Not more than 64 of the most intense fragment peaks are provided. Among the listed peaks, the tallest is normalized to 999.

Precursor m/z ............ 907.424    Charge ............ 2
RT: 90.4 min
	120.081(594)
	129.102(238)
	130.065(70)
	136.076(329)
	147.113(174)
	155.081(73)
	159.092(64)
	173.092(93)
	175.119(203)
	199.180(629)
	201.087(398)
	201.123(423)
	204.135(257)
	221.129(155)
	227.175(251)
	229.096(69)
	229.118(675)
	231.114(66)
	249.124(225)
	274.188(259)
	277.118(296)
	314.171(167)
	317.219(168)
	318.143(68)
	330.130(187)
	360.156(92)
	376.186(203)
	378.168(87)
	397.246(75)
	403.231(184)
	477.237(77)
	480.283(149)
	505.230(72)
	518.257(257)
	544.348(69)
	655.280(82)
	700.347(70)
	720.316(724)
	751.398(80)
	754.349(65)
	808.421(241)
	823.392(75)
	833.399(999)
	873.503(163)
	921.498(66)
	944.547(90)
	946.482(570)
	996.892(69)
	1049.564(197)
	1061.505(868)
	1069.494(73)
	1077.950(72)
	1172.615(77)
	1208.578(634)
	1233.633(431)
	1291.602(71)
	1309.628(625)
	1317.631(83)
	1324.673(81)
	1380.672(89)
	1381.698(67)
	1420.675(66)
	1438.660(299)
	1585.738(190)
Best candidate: VEFETFDILSDDEVR, probability 99%
Calculated mass: 1812.8418 Da
Share of listed intensity explained: 66%
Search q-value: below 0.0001
Source protein: Thioredoxin domain-containing protein (LOC101246589, A0A3Q7F5W7)
Position in protein: 327-341
Protein's organism: Solanum lycopersicum
Precursor neutral mass: 1812.833 Da
Peak assignments: 120.081: Imm-F, 175.119: y(1), 199.180: int(IL-CO), 201.123: a(2), 221.129: int(TF-CO), 227.175: int(IL), 229.118: b(2), 231.114: int(TF-H2O), 249.124: int(TF), 274.188: y(2), 277.118: int(EF), 360.156: int(FET-H2O), 376.186: b(3), 378.168: int(FET), 403.231: y(3), 477.237: a(4), 505.230: b(4), 518.257: y(4), 720.316: y(6), 833.399: y(7), 946.482: y(8), 1061.505: y(9), 1208.578: y(10), 1309.628: y(11), 1438.660: y(12), 1585.738: y(13)

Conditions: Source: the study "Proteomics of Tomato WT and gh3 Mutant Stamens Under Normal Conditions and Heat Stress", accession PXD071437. Sample origin: Solanum lycopersicum. Conditions of this sample: strain: Micro-Tom; material: stamens from 10 mm floral buds. Proteins were cut into peptides with trypsin. Measured on Q Exactive.